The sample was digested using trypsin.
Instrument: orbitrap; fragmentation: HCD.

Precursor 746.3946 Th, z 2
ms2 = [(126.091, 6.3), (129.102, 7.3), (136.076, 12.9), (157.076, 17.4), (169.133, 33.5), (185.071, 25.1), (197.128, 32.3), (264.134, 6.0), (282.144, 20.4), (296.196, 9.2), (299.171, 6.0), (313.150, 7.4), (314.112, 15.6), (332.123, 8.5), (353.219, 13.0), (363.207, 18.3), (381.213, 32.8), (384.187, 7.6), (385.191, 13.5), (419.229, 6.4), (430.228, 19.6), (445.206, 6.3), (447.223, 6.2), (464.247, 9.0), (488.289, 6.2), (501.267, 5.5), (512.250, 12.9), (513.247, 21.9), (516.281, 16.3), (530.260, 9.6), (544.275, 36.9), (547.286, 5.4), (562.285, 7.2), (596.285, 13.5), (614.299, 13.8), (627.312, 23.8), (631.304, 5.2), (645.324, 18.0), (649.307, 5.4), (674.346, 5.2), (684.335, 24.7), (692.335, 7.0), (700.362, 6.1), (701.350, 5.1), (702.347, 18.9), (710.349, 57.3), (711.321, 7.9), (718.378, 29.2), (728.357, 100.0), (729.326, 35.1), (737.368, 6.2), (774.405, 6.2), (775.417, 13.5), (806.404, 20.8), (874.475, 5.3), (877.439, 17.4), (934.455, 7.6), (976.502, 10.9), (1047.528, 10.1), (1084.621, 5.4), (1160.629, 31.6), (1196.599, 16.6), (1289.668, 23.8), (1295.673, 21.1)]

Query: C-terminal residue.
Lysine (K)

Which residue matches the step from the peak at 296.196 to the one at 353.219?
A gap of 57.023 fits glycine (G), residue mass 57.021.

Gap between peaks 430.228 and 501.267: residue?
The step is 71.039; alanine (A) has residue mass 71.037 and matches it.

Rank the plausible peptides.
PVVGYVAGFTAPEGK (confidence 99%)

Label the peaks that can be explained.
m/z 169.13: a2
m/z 197.13: b2
m/z 1295.67: y13
m/z 806.40: y8
m/z 430.23: y4
m/z 877.44: y9
m/z 1196.60: y12
m/z 516.28: b5
m/z 353.22: b4
m/z 136.08: Y immonium
m/z 976.50: y10
m/z 296.20: b3
m/z 129.10: y1-18
m/z 419.23: int(VVGY)
m/z 488.29: a5
m/z 501.27: y5

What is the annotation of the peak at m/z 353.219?
m/z: 353.219 | Ion: b4 | Description: the first 4 residues (PVVG), charge 1+